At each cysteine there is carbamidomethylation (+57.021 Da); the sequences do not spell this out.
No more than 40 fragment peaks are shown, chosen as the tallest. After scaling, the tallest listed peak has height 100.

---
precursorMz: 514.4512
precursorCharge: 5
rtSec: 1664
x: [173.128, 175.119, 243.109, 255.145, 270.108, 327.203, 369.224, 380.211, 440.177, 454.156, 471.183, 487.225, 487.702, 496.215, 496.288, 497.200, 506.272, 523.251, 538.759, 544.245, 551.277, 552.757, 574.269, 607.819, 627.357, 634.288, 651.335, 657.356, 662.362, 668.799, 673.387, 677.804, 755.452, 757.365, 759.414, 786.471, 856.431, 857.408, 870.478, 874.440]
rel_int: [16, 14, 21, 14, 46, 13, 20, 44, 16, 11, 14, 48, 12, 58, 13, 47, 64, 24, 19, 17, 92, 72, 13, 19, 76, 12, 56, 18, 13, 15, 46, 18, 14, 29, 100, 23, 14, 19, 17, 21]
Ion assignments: y1 +R (175.119), y5 (627.357), y6 +K (755.452), y7 +D (870.478), y9++ +AC (551.277), y10++ +I (607.819), y11++ +S (651.335), b8++ (496.215), b9++ +L (552.757), b10++ +Y (634.288), b11++ +S (677.804), b8-NH3++ (487.702), b9-NH3++ (544.245), b11-H2O++ (668.799)
Potential peptides: {"HEKHESENLYSIACDKPQQVR": 0.90}
Modifications: only the fixed ones
Molecular formula: C108H170N34O37S
Calculated monoisotopic mass: 2567.2187 Da
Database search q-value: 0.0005
From protein: Collagen alpha-2(VI) chain (COL6A2, P12110)
Location: 764-784
Protein's organism: Homo sapiens
Termini: one end was not made by the enzyme
Order not fixed by the main ion series: H1-N8, A13-C14, P17-V20

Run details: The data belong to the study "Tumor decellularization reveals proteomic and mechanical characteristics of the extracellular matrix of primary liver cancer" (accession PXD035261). The analysed material came from Homo sapiens. Digestion was done with trypsin. Recorded with HCD fragmentation (instrument: Orbitrap Fusion Lumos).